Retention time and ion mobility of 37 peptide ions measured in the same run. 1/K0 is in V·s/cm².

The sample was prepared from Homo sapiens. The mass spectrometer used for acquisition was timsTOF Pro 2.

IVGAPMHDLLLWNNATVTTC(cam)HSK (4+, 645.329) RT 75.9 min; 1/K0 = 0.944
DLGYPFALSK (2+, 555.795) RT 75.0 min; 1/K0 = 0.897
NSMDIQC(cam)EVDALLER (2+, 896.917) RT 90.6 min; 1/K0 = 1.121
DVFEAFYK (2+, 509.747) RT 72.9 min; 1/K0 = 0.850
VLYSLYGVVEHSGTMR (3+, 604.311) RT 70.7 min; 1/K0 = 0.929
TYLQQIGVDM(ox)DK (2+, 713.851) RT 57.5 min; 1/K0 = 1.008
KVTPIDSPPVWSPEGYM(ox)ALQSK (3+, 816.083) RT 73.2 min; 1/K0 = 0.972
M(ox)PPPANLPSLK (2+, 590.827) RT 55.1 min; 1/K0 = 0.944
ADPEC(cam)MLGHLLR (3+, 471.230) RT 72.8 min; 1/K0 = 0.805
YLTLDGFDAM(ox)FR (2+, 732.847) RT 83.2 min; 1/K0 = 1.028
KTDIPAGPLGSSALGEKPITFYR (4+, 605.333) RT 71.8 min; 1/K0 = 0.945
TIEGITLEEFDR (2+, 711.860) RT 75.9 min; 1/K0 = 1.018
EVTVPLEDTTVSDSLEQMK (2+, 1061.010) RT 80.5 min; 1/K0 = 1.211
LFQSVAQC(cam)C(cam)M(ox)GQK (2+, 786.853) RT 43.6 min; 1/K0 = 1.043
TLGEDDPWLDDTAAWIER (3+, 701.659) RT 95.3 min; 1/K0 = 0.964
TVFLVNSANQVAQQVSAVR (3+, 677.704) RT 80.7 min; 1/K0 = 0.965
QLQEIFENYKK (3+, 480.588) RT 55.1 min; 1/K0 = 0.801
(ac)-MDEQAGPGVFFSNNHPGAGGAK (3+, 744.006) RT 72.3 min; 1/K0 = 0.958
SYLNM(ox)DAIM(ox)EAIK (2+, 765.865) RT 66.1 min; 1/K0 = 1.052
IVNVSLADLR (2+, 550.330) RT 68.4 min; 1/K0 = 0.923
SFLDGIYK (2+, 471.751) RT 68.4 min; 1/K0 = 0.839
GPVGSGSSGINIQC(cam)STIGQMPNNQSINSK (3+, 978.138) RT 67.1 min; 1/K0 = 1.046
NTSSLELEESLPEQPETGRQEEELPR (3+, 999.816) RT 67.2 min; 1/K0 = 1.055
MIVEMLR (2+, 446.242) RT 62.5 min; 1/K0 = 0.851
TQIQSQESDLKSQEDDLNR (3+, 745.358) RT 46.0 min; 1/K0 = 0.945
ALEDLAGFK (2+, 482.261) RT 62.3 min; 1/K0 = 0.840
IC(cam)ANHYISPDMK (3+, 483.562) RT 44.1 min; 1/K0 = 0.845
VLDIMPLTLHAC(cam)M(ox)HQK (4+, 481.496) RT 65.3 min; 1/K0 = 0.801
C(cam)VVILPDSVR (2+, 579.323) RT 63.8 min; 1/K0 = 0.959
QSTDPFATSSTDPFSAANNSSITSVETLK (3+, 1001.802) RT 84.9 min; 1/K0 = 1.092
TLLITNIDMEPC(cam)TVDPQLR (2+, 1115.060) RT 88.5 min; 1/K0 = 1.273
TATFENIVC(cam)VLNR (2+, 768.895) RT 82.5 min; 1/K0 = 1.031
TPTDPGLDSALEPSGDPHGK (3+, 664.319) RT 53.4 min; 1/K0 = 0.969
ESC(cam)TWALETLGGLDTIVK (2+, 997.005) RT 97.2 min; 1/K0 = 1.196
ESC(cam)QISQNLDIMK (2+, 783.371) RT 61.7 min; 1/K0 = 1.064
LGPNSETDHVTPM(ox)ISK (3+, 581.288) RT 44.7 min; 1/K0 = 0.861
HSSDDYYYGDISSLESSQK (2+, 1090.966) RT 61.1 min; 1/K0 = 1.218